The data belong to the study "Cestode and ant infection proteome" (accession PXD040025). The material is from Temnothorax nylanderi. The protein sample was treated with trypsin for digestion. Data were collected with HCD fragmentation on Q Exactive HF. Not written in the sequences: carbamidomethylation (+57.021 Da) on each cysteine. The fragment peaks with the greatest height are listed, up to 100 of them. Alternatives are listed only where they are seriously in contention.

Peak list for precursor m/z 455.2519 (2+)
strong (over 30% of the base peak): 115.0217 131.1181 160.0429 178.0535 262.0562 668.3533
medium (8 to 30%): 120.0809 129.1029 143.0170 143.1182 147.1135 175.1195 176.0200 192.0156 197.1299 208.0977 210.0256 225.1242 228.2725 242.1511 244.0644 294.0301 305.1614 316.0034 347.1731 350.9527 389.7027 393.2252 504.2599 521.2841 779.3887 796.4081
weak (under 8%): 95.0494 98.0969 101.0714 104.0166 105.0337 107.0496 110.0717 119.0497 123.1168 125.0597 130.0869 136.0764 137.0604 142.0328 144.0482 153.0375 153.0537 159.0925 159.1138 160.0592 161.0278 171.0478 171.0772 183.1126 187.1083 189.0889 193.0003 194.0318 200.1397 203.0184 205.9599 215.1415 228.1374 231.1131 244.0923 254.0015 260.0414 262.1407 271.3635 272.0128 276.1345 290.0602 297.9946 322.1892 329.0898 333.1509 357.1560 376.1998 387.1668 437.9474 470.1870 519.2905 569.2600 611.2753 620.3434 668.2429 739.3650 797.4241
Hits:
1. LQFQAFR (secure)
Modified residues: none | Molecular formula: C43H64N12O10 | Intensity explained: 29% | Bonds covered: 6 of 6 | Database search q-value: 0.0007
Annotation: imm. Q 101.07; imm. F 120.08; y1 175.12; b2-NH3 225.12; b2 242.15; y2-NH3 305.16; y2 322.19; int FQA 347.17; y3-NH3 376.20; y3 393.23; y4-NH3 504.26; y4 521.28; y5 668.35; y6-NH3 779.39; y6 796.41